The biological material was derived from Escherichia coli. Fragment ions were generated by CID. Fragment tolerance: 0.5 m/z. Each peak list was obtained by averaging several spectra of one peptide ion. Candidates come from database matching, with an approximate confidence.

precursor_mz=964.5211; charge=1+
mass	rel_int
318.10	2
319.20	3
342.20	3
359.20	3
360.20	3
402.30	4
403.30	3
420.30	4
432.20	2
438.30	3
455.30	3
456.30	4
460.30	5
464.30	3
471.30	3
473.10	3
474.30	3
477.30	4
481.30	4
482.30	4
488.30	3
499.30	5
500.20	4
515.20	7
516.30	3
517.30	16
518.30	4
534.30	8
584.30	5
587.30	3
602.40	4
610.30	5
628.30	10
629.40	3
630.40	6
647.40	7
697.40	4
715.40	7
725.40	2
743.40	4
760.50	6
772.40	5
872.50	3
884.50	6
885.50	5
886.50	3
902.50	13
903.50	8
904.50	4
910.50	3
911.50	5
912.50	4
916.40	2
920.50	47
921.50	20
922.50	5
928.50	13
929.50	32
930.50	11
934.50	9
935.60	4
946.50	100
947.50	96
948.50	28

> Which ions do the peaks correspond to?
517.30 a6 or y6-NH3, 628.30 b7-H2O, 629.40 b7-H2O M+1, 946.50 precursor-H2O

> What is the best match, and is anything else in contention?
GFLIGGTSGR (near certain)